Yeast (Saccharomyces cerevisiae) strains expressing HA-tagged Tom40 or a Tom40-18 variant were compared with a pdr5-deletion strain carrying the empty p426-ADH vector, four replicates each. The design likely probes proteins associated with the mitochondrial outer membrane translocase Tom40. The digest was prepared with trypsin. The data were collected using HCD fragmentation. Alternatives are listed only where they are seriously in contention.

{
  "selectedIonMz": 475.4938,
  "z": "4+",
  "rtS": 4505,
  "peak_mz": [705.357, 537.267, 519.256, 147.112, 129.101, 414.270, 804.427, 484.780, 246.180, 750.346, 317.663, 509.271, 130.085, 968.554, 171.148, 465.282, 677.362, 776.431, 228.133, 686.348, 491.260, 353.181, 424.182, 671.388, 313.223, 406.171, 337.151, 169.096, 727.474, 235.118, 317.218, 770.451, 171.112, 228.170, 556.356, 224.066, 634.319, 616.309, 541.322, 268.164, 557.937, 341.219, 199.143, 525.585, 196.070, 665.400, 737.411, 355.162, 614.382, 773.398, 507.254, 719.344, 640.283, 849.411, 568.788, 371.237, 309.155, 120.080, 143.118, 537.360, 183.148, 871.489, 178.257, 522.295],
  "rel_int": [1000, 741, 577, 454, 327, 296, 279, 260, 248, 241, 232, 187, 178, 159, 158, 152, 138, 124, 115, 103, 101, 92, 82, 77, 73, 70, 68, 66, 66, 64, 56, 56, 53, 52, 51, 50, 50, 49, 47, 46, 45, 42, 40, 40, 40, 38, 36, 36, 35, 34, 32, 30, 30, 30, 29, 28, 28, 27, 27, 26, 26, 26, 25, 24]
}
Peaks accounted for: 147.11 [y1+ +K], 246.18 [y2+ +V], 522.30 [y4+ +EF], 773.40 [y6+ +NH], 568.79 [y9++ +SYI], 719.34 [y11++ +WD], 525.59 [y12+++ +H], 557.94 [y13+++ +P], 228.17 [b2+ +VK], 507.25 [b8++], 129.10 [y1-H2O+], 130.09 [y1-NH3+], 120.08 [imm. F]
Possible identities:
#1 VKPHWDSYINHEFVK	0.90
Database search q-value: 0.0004
Observed mass: 1897.946 Da
Order not shown by the fragments: V1-K2, W5-D6, S7-Y8, N10-H11, E12-F13